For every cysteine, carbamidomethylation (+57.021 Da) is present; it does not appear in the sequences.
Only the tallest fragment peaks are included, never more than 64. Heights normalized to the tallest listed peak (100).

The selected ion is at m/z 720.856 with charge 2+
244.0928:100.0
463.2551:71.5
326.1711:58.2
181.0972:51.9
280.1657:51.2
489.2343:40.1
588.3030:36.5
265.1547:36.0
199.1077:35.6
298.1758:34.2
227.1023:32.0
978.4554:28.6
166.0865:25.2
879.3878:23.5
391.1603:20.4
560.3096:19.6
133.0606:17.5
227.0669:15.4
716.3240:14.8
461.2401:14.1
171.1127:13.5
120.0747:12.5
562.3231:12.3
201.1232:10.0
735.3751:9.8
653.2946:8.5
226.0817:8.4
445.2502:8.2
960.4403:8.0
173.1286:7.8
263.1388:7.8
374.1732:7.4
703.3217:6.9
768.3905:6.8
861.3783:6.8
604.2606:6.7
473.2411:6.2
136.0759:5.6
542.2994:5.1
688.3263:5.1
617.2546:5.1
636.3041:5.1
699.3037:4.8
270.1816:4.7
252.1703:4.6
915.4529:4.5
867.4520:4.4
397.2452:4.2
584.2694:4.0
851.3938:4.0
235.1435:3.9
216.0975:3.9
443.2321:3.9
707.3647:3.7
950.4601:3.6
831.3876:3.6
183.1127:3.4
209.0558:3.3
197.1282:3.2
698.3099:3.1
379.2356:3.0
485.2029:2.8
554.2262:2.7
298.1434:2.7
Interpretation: DQFPEVYVPTVF, 0.99
Chemical formula: C70H97N13O20; Calculated mass: 1439.6973 Da; Explained intensity: 84%; Backbone bonds with an ion: 8 of 11; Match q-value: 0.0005; Neutral mass: 1439.697 Da
Ions assigned: 166.0865 y1; 265.1547 y2; 463.2551 y4; 562.3231 y5; 244.0928 b2; 391.1603 b3; 617.2546 b5; 716.3240 b6; 879.3878 b7; 978.4554 b8; 226.0817 b2-H2O; 227.0669 b2-NH3; 698.3099 b6-H2O; 699.3037 b6-NH3; 861.3783 b7-H2O; 960.4403 b8-H2O; 216.0975 a2; 688.3263 a6; 851.3938 a7; 950.4601 a8; 171.1127 int(PT-CO); 173.1286 int(TV-CO); 181.0972 int(PT-H2O); 183.1127 int(TV-H2O); 197.1282 int(VP); 199.1077 int(PT); 201.1232 int(TV); 227.1023 int(PE); 235.1435 int(VY-CO); 263.1388 int(VY); 280.1657 int(VPT-H2O); 298.1758 int(VPT); 326.1711 int(PEV); 374.1732 int(FPE); 397.2452 int(VPTV); 461.2401 int(YVPT); 473.2411 int(FPEV); 489.2343 int(PEVY); 588.3030 int(PEVYV); 136.0759 immonium Y

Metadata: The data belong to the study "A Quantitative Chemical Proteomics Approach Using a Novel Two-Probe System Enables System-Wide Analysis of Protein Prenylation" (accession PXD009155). Organisms in this study: Homo sapiens and Mus musculus. For digestion, trypsin was used. The spectra were recorded on Q Exactive.